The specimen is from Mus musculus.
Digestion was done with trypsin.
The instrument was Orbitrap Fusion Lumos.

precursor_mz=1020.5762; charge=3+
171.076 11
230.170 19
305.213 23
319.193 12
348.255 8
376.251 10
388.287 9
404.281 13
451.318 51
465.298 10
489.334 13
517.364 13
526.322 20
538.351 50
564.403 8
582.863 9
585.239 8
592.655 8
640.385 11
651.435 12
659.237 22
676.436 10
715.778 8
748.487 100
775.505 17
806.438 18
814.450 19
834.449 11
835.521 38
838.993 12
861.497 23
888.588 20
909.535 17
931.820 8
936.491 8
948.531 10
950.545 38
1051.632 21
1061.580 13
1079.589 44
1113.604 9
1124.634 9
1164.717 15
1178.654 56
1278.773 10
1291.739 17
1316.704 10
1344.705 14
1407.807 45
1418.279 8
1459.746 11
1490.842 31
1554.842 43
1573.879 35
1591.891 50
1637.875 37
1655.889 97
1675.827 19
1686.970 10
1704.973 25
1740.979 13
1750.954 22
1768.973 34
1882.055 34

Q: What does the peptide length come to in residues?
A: 19 residues in total.

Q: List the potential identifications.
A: (tmtpro)-NK(tmtpro)AEINEM(ox)TIIVEDSPLSK(tmtpro)
How sure: 0.99

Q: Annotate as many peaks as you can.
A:
748.49	y4
1655.89	b9
1178.65	y8
451.32	y1
1591.89	b9-CH4SO
538.35	y2
1407.81	b7
1079.59	y7
1554.84	b8
950.55	y6
835.52	y5
1637.88	b9-H2O
1882.06	b11
1768.97	b10
1490.84	b8-CH4SO
1704.97	b10-CH4SO
305.21	tag ion
1750.95	b10-H2O
1051.63	b4
526.32	b4²⁺
1291.74	y9
1164.72	b5
1740.98	a10
1061.58	y7-H2O
651.44	y3
1278.77	b6
582.86	b5²⁺

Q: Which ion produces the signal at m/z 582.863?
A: m/z 582.863 is assigned as b5²⁺, that is, the first 5 residues (NKAEI), charge 2+.